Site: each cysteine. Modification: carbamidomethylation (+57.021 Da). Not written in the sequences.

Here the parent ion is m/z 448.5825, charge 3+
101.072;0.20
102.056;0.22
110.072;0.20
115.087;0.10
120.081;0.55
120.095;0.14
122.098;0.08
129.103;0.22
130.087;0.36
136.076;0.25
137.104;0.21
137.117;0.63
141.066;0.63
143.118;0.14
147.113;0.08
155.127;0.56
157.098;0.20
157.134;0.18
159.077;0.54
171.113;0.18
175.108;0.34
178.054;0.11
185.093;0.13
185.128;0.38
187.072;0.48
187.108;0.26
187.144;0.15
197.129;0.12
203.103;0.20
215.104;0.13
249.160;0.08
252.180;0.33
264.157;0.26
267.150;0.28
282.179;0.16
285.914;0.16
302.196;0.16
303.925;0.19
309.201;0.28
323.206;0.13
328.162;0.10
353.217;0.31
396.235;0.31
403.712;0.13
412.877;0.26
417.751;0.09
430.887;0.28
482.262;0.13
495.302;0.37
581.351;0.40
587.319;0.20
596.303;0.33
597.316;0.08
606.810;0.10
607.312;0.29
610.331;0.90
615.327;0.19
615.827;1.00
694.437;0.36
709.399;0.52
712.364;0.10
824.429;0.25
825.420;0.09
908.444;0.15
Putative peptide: LGVR(+10)PSQGGEAPR(+10)
Confidence: 99%
Close rivals: -
PTMs: a heavy SILAC label on R4 and a heavy SILAC label on R13 | Chemical formula: C43[13C]12H94N12[15N]8O18 | Error: +2.7 ppm | Explained intensity: 22% | Bonds covered: 8 of 12 | Source protein: Fibronectin (FN1, P02751) | Measured neutral mass: 1342.726 Da | Stretches of unproven order: V3-R4, P5-Q7
Fragment matches: {"immonium Q": 101.072, "immonium E": 102.056, "a2": 143.118, "b2": 171.113, "y1": 185.128, "y2": 282.179, "y3": 353.217, "y4": 482.262, "y11 2+": 587.319, "y6": 596.303, "y12-H2O 2+": 606.810, "y12-NH3 2+": 607.312, "y12 2+": 615.827, "y9": 908.444}

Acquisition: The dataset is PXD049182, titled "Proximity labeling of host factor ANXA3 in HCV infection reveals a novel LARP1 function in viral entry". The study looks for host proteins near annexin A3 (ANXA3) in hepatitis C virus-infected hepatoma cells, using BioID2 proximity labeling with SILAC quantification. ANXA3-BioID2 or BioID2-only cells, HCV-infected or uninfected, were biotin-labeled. Conditions of this sample: organism: Homo sapiens; hepatitis C virus; strain: Huh7.5; material: cell lysate streptavidin pull-down; extract: biotinylated proteins, streptavidin enrichment, in-gel trypsin digest. Digestion of the proteins employed trypsin. Instrument: Q Exactive; fragmentation: HCD.